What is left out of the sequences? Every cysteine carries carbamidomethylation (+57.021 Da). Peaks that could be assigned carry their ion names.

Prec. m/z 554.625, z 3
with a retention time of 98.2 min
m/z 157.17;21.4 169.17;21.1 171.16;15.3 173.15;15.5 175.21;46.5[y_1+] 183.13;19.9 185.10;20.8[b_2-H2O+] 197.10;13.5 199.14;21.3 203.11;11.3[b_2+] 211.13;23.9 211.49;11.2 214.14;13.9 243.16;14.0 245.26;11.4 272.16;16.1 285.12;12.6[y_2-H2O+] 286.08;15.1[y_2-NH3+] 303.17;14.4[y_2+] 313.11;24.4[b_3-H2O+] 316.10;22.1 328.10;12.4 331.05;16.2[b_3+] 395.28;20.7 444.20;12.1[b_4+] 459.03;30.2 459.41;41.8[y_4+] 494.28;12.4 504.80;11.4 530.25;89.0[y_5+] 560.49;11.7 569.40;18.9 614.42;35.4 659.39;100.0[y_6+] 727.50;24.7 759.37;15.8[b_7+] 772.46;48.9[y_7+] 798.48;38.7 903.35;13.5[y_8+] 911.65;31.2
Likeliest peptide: TTQIPAFMLEAGVQR [secure, 99%]
PTMs: none
Formula: C73H120N20O22S
Theoretical neutral mass: 1660.8607 Da
Bonds covered: 10 of 14
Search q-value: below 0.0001
Source protein: RNA helicase (AB1Y20_010752, A0AB34IPE3)

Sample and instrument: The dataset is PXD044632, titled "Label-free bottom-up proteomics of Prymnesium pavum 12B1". Species of origin: Prymnesium parvum. Sample conditions: strain: 12B1; material: lyophilized cell pellet; extract: tryptic peptides (urea/SDS lysate). Cleavage enzyme: trypsin. How were the spectra acquired? On Orbitrap Fusion, using HCD. The fragment scans are low resolution (about ±0.5 m/z).